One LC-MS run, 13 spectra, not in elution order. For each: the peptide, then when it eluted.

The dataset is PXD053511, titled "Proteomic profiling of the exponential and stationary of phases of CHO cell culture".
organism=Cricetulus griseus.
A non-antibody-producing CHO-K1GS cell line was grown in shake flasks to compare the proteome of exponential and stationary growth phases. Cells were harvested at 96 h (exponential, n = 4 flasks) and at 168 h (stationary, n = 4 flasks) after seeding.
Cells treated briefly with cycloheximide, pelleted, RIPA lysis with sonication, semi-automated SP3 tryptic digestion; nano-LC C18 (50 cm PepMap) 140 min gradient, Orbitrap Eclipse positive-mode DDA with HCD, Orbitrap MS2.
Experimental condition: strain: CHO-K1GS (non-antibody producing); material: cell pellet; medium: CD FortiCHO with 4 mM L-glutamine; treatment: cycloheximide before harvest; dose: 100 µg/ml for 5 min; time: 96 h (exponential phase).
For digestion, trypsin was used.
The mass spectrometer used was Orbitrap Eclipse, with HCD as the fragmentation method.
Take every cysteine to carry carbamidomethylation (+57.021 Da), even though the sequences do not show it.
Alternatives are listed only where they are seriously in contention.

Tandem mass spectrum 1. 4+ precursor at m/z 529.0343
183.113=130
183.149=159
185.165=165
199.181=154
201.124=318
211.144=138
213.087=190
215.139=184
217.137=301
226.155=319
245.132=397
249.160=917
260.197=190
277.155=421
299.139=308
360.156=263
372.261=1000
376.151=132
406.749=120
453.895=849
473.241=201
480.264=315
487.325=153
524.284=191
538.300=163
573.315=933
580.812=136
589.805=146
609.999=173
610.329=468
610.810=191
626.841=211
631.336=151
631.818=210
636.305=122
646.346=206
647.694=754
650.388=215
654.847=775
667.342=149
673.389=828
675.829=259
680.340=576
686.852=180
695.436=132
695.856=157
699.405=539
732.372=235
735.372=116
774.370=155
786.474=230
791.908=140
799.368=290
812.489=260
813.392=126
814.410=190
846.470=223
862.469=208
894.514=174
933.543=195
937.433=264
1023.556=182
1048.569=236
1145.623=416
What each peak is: 260.197 y2, 487.325 y4, 650.388 y5, 894.514 y7, 1023.556 y8, 580.812 y9^2, 631.336 y10^2, 695.856 y11^2, 609.999 y15^3, 647.694 y16^3, 610.329 b6, 675.829 b12^2, 732.372 b13^2, 686.852 y11-H2O^2
Likeliest peptide: GDIRPAIETHEMLYQVIK
Probability: 99%
Recorded at 66.2 min

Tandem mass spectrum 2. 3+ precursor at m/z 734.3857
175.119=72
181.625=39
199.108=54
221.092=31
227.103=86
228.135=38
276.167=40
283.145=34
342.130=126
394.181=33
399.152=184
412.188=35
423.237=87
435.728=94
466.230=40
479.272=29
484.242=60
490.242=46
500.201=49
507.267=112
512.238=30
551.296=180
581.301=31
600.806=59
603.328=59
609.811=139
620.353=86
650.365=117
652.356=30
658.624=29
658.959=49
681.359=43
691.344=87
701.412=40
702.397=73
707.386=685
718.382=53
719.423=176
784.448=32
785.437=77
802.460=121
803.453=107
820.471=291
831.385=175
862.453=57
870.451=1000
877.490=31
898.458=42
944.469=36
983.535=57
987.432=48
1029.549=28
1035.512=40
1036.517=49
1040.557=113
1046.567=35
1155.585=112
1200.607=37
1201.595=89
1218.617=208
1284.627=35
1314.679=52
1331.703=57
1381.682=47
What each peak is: 175.119 y1, 276.167 y2, 423.237 y3, 551.296 y4, 650.365 y5, 707.386 y6, 870.451 y7, 435.728 y7^2, 983.535 y8, 1040.557 y9, 1155.585 y10, 1284.627 y11, 1381.682 y12, 691.344 y12^2, 394.181 b4, 507.267 b5, 620.353 b6, 719.423 b7, 820.471 b8, 1046.567 b10, 581.301 b11^2, 1218.617 b12, 609.811 b12^2, 1331.703 b13, 490.242 b5-NH3, 603.328 b6-NH3, 701.412 b7-H2O, 702.397 b7-NH3, 802.460 b8-H2O, 1029.549 b10-NH3, 1200.607 b12-H2O, 1201.595 b12-NH3, 600.806 b12-H2O^2, 1314.679 b13-NH3, 479.272 a5, 199.108 internal TP, 221.092 internal YG, 227.103 internal PE, 228.135 internal VQ, 342.130 internal PED, 399.152 internal PEDG, 512.238 internal PEDGI
Likeliest peptide: QGAHIIVTPEDGIYGVQFTR
Probability: 99%
Recorded at 75.8 min

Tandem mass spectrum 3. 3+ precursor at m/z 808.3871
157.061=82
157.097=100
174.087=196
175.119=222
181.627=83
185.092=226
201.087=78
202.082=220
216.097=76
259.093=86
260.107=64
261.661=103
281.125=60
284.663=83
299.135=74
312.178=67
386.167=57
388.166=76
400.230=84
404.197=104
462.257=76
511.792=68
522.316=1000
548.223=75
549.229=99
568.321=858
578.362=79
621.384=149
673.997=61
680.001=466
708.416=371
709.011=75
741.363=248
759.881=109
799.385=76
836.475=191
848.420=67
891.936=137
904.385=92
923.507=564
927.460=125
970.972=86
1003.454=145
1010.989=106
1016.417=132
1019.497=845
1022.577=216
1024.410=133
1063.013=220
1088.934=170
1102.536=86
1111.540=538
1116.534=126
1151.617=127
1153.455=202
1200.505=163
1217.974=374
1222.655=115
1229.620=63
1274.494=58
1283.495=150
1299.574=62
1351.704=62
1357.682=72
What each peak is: 175.119 y1, 312.178 y2, 522.316 y4, 261.661 y4^2, 621.384 y5, 708.416 y6, 836.475 y7, 923.507 y8, 462.257 y8^2, 1022.577 y9, 511.792 y9^2, 1151.617 y10, 1222.655 y11, 1351.704 y12, 848.420 y15^2, 891.936 y16^2, 927.460 y17^2, 970.972 y18^2, 1019.497 y19^2, 1063.013 y20^2, 709.011 y20^3, 1111.540 y21^2, 741.363 y21^3, 202.082 b2, 299.135 b3, 386.167 b4, 1010.989 y19-NH3^2, 1102.536 y21-H2O^2, 281.125 b3-H2O, 174.087 a2, 157.097 internal SP-CO, 185.092 internal SP, 201.087 internal EA, 216.097 internal SQ, 259.093 internal EE
Likeliest peptide: NSPSPSASSQEEAEVSQSVPLHR
Probability: 99%
Recorded at 46.5 min

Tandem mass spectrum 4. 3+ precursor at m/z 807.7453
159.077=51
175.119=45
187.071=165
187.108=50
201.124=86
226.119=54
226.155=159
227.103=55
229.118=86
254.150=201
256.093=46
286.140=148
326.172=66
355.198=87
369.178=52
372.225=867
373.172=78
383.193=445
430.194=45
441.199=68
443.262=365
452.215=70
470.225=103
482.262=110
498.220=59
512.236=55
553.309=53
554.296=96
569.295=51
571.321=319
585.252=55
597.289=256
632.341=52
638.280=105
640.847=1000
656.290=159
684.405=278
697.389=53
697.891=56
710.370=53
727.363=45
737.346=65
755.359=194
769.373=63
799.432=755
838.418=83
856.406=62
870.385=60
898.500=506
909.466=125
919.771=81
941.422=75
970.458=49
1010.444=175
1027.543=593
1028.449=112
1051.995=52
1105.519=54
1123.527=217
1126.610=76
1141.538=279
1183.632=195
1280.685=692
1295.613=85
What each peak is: 372.225 y4, 443.262 y5, 571.321 y6, 684.405 y7, 799.432 y8, 898.500 y9, 1027.543 y10, 1126.610 y11, 1183.632 y12, 1280.685 y13, 640.847 y13^2, 697.389 y14^2, 187.071 b2, 286.140 b3, 373.172 b4, 430.194 b5, 656.290 b7, 755.359 b8, 870.385 b9, 941.422 b10, 1028.449 b11, 1141.538 b12, 1295.613 b14, 201.124 y2-NH3, 355.198 y4-NH3, 554.296 y6-NH3, 638.280 b7-H2O, 737.346 b8-H2O, 1010.444 b11-H2O, 1123.527 b12-H2O, 159.077 a2, 727.363 a8, 187.108 internal VS, 226.119 internal APG, 227.103 internal PE, 229.118 internal EV, 254.150 internal PGV, 326.172 internal PEV, 383.193 internal GPEV, 441.199 internal PEVD, 482.262 internal PGVEV, 512.236 internal PEVDA, 597.289 internal PGVEVD, 697.891 y14^2 13C
Likeliest peptide: GEVSGPEVDASLPGVEVDIQAPGAK
Probability: 99%
Recorded at 83.9 min

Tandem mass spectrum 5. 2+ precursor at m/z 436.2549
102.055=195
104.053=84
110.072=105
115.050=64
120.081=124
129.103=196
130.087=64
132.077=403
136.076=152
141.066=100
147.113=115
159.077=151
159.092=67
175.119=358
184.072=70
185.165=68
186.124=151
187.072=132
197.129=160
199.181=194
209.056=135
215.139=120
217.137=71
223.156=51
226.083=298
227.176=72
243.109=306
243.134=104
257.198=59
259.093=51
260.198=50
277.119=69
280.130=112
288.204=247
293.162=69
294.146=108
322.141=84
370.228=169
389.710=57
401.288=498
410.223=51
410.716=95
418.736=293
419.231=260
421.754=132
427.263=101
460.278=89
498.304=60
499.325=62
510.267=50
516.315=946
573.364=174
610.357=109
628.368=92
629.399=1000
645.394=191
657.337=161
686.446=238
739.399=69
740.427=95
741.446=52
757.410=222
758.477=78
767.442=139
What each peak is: 175.119 y1, 288.204 y2, 401.288 y3, 516.315 y4, 629.399 y5, 243.109 b2, 498.304 y4-H2O, 740.427 y6-NH3, 370.228 y6-H2O^2, 226.083 b2-NH3
Likeliest peptide: NQLDLLR
Probability: 99%
Recorded at 51.6 min

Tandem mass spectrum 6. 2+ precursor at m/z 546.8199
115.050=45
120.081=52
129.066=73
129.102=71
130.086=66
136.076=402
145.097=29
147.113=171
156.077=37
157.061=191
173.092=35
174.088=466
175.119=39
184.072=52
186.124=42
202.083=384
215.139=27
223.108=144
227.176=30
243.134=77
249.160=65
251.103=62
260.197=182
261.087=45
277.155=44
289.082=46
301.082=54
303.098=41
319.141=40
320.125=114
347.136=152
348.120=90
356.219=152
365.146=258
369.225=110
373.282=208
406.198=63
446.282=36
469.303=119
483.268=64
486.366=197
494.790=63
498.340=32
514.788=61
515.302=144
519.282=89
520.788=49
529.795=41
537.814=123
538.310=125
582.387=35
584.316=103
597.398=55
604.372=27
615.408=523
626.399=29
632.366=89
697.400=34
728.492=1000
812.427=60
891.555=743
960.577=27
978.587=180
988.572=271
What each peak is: 147.113 y1, 260.197 y2, 373.282 y3, 486.366 y4, 615.408 y5, 728.492 y6, 891.555 y7, 446.282 y7^2, 978.587 y8, 202.083 b2, 365.146 b3, 129.102 y1-H2O, 130.086 y1-NH3, 597.398 y5-H2O, 960.577 y8-H2O, 184.072 b2-H2O, 347.136 b3-H2O, 348.120 b3-NH3, 174.088 a2, 537.814 p-H2O^2, 538.310 p-NH3^2, 215.139 internal LE-CO, 223.108 internal SY-CO, 227.176 internal IL, 243.134 internal LE, 249.160 internal YL-CO, 251.103 internal SY, 277.155 internal YL, 356.219 internal LEI, 406.198 internal YLE, 469.303 internal LEIL, 519.282 internal YLEI, 136.076 immonium Y
Likeliest peptide: NSYLEILLK
Probability: 99%
Likely also present: TALTYYLDITNPPR (3+), giving 173.092 b2, 175.119 y1, 369.225 y3, 483.268 y4, 584.316 y5, 697.400 y6, 812.427 y7
Recorded at 84.6 min

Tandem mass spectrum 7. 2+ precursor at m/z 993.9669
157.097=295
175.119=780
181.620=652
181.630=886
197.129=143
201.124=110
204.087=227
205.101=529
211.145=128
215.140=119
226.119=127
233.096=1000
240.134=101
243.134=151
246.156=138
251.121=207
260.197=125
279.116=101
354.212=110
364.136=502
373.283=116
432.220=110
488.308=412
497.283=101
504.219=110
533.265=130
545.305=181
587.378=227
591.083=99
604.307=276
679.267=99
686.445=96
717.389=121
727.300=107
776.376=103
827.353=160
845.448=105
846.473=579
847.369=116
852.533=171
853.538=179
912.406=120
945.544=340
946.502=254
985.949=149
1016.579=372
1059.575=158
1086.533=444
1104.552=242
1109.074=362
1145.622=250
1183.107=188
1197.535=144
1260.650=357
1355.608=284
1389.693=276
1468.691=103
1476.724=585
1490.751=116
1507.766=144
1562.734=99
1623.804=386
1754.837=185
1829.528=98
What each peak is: 260.197 y2, 373.283 y3, 488.308 y4, 587.378 y5, 686.445 y6, 846.473 y7, 945.544 y8, 1016.579 y9, 1145.622 y10, 1260.650 y11, 1389.693 y12, 1476.724 y13, 1623.804 y14, 1754.837 y15, 233.096 b2, 364.136 b3, 205.101 a2, 251.121 internal MF-CO, 279.116 internal MF
Likeliest peptide: TMMFSEDEAVCVVDLLK
Probability: 99%
Recorded at 110.1 min

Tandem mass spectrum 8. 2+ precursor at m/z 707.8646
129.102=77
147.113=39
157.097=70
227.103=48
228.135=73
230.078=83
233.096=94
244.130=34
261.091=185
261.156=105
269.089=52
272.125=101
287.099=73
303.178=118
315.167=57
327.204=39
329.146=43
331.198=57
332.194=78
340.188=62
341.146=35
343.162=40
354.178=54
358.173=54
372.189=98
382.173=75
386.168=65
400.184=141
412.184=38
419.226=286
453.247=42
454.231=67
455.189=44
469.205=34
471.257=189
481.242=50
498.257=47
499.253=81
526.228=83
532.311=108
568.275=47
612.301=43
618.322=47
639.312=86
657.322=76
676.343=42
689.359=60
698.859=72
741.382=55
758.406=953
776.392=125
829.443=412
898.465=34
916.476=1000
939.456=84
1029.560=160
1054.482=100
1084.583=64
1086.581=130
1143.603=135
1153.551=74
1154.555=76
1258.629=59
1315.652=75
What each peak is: 147.113 y1, 261.156 y2, 332.194 y3, 419.226 y4, 532.311 y5, 758.406 y7, 829.443 y8, 916.476 y9, 1029.560 y10, 1086.581 y11, 1143.603 y12, 1258.629 y13, 1315.652 y14, 157.097 b2, 272.125 b3, 329.146 b4, 386.168 b5, 499.253 b6, 657.322 b8, 315.167 y3-NH3, 741.382 y7-NH3, 898.465 y9-H2O, 481.242 b6-H2O, 568.275 b7-H2O, 639.312 b8-H2O, 129.102 a2, 244.130 a3, 358.173 a5, 471.257 a6, 698.859 p-H2O^2, 227.103 internal PE, 228.135 internal GGL, 230.078 internal GDG, 287.099 internal GDGG, 340.188 internal PEI, 343.162 internal DGGL, 498.257 internal PEISA, 612.301 internal PEISAN
Likeliest peptide: VGDGGLSAPEISANK
Probability: 99%
Recorded at 46.7 min

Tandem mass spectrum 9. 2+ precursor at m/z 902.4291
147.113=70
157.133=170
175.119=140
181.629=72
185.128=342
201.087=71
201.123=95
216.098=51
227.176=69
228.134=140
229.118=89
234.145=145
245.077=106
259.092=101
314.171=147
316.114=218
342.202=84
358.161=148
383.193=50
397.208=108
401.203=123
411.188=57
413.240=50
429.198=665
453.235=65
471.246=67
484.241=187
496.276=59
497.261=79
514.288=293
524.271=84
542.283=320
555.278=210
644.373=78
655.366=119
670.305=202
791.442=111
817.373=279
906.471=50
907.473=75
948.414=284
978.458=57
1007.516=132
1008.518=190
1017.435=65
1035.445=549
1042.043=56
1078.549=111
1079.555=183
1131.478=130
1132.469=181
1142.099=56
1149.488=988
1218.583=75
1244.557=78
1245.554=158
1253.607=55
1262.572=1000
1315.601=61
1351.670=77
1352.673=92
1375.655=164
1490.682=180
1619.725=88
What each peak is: 147.113 y1, 234.145 y2, 397.208 y3, 484.241 y4, 555.278 y5, 670.305 y6, 817.373 y7, 948.414 y8, 1035.445 y9, 1149.488 y10, 1262.572 y11, 1375.655 y12, 1490.682 y13, 1619.725 y14, 185.128 b2, 314.171 b3, 429.198 b4, 542.283 b5, 655.366 b6, 1017.435 y9-H2O, 1131.478 y10-H2O, 1132.469 y10-NH3, 1244.557 y11-H2O, 1245.554 y11-NH3, 411.188 b4-H2O, 524.271 b5-H2O, 157.133 a2, 401.203 a4, 514.288 a5, 201.087 internal AE, 201.123 internal DI-CO, 227.176 internal IL, 228.134 internal LN, 229.118 internal DI, 245.077 internal ED, 316.114 internal AED, 342.202 internal DIL, 358.161 internal EDI, 471.246 internal EDIL
Likeliest peptide: LAEDILNSMFDASYSK
Probability: 99%
Recorded at 98.8 min

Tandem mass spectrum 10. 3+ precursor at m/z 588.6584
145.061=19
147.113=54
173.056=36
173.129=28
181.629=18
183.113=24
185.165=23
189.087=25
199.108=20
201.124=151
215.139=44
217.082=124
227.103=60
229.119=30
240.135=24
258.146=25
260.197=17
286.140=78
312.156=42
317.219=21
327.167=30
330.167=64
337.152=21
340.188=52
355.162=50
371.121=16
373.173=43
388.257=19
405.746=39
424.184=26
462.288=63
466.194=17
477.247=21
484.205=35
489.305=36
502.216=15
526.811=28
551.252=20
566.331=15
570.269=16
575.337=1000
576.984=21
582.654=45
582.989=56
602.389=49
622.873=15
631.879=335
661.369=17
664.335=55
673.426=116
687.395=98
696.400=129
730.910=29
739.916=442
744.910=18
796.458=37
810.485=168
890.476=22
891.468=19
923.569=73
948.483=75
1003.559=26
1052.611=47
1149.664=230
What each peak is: 147.113 y1, 260.197 y2, 317.219 y3, 388.257 y4, 489.305 y5, 602.389 y6, 673.426 y7, 810.485 y8, 405.746 y8^2, 923.569 y9, 462.288 y9^2, 1052.611 y10, 526.811 y10^2, 1149.664 y11, 575.337 y11^2, 631.879 y12^2, 696.400 y13^2, 739.916 y14^2, 796.458 y15^2, 173.056 b2, 286.140 b3, 373.173 b4, 502.216 b5, 566.331 y11-H2O^2, 622.873 y12-H2O^2, 687.395 y13-H2O^2, 730.910 y14-H2O^2, 355.162 b4-H2O, 484.205 b5-H2O, 145.061 a2, 258.146 a3, 582.654 p-H2O^3, 173.129 internal LS-CO, 183.113 internal LS-H2O, 189.087 internal SE-CO, 199.108 internal PE-CO, 201.124 internal LS, 215.139 internal LT, 217.082 internal SE, 227.103 internal PE, 229.119 internal DL, 312.156 internal LSE-H2O, 330.167 internal LSE, 340.188 internal ELP, 477.247 internal PELH, 661.369 internal PELHAL, 582.989 p-H2O^3 13C
Likeliest peptide: GDLSELPELHALTAGLK
Probability: 99%
Recorded at 85.9 min

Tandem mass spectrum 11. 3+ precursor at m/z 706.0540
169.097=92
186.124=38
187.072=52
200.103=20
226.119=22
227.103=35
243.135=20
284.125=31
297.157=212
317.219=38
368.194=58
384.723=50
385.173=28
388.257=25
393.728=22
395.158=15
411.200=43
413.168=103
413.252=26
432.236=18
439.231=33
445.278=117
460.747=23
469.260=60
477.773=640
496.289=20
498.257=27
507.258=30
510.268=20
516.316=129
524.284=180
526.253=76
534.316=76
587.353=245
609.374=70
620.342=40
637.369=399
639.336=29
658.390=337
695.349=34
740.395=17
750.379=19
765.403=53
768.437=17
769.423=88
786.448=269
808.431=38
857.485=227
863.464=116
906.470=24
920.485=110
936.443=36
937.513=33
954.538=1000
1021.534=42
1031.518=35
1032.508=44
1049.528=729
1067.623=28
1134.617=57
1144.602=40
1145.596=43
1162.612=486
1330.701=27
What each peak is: 317.219 y3, 388.257 y4, 445.278 y5, 516.316 y6, 587.353 y7, 658.390 y8, 786.448 y9, 393.728 y9^2, 857.485 y10, 954.538 y11, 477.773 y11^2, 1067.623 y12, 534.316 y12^2, 740.395 y16^2, 524.284 b5, 637.369 b6, 863.464 b8, 920.485 b9, 1049.528 b10, 1162.612 b11, 1330.701 b13, 769.423 y9-NH3, 937.513 y11-NH3, 469.260 y11-NH3^2, 507.258 b5-NH3, 620.342 b6-NH3, 1031.518 b10-H2O, 1032.508 b10-NH3, 1144.602 b11-H2O, 1145.596 b11-NH3, 496.289 a5, 609.374 a6, 1021.534 a10, 1134.617 a11, 169.097 internal PA, 187.072 internal EG, 200.103 internal AQ, 226.119 internal PQ, 227.103 internal PE, 243.135 internal EL, 284.125 internal PEG, 297.157 internal PAQ, 368.194 internal PAQA, 411.200 internal PQGQ, 413.168 internal PEGE, 439.231 internal PAQAA, 510.268 internal PAQAAA, 526.253 internal PEGEL
Likeliest peptide: LPQGQLPEGELPAQAAAGAGIK
Probability: 98%
Recorded at 69.6 min

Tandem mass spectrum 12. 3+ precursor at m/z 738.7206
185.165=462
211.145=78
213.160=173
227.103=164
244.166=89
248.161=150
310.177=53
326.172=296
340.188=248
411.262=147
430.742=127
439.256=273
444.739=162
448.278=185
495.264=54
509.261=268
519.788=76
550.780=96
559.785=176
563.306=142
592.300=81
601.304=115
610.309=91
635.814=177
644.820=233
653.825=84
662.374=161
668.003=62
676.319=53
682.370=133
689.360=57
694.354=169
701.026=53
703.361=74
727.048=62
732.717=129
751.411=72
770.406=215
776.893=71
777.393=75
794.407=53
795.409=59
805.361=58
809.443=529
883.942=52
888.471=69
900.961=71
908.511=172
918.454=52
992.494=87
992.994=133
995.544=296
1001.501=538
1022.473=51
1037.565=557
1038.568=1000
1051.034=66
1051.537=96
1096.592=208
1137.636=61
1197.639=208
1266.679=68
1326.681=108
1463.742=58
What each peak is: 248.161 y2, 448.278 y4, 563.306 y5, 662.374 y6, 809.443 y7, 908.511 y8, 995.544 y9, 1096.592 y10, 1197.639 y11, 1326.681 y12, 1463.742 y13, 900.961 y16^2, 1001.501 y18^2, 668.003 y18^3, 1051.034 y19^2, 701.026 y19^3, 213.160 b2, 751.411 b7, 888.471 b8, 444.739 b8^2, 509.261 b9^2, 559.785 b10^2, 610.309 b11^2, 653.825 b12^2, 703.361 b13^2, 776.893 b14^2, 883.942 b16^2, 992.494 y18-H2O^2, 992.994 y18-NH3^2, 550.780 b10-H2O^2, 601.304 b11-H2O^2, 644.820 b12-H2O^2, 694.354 b13-H2O^2, 918.454 b17-H2O^2, 185.165 a2, 732.717 p-H2O^3, 777.393 b14^2 13C, 1051.537 y19^2 13C
Likeliest peptide: LVSNHSLHETTSVFVDSLTK
Probability: 99%
Likely also present: IPEVPAVPATDAAPK (2+), giving 211.145 b2, 244.166 y2, 340.188 b3, 439.256 b4, 770.406 y8, 1037.565 y11
Recorded at 59.5 min

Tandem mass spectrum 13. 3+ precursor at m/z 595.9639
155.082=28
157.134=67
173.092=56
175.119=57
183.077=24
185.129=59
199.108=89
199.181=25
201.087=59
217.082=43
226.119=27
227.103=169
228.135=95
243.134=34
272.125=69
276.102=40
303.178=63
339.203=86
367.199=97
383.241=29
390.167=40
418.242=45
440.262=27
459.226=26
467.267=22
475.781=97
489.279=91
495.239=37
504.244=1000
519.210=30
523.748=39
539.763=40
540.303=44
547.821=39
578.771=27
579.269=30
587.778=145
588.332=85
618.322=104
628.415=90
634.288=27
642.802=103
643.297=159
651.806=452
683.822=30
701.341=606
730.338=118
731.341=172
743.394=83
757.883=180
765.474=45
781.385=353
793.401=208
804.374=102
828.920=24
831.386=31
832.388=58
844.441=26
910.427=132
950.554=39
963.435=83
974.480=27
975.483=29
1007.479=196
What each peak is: 175.119 y1, 303.178 y2, 459.226 y7^2, 523.748 y8^2, 587.778 y9^2, 651.806 y10^2, 701.341 y11^2, 757.883 y12^2, 793.401 y13^2, 828.920 y14^2, 201.087 b2, 272.125 b3, 578.771 y9-H2O^2, 579.269 y9-NH3^2, 642.802 y10-H2O^2, 643.297 y10-NH3^2, 183.077 b2-H2O, 367.199 b4-H2O, 173.092 a2
Likeliest peptide: EAALVQQEEERAEQR
Probability: 99%
Likely also present: LAPEYEAAATR (2+), giving 185.129 b2, 418.242 y4, 489.279 y5, 618.322 y6, 781.385 y7, 910.427 y8, 1007.479 y9
Recorded at 35.0 min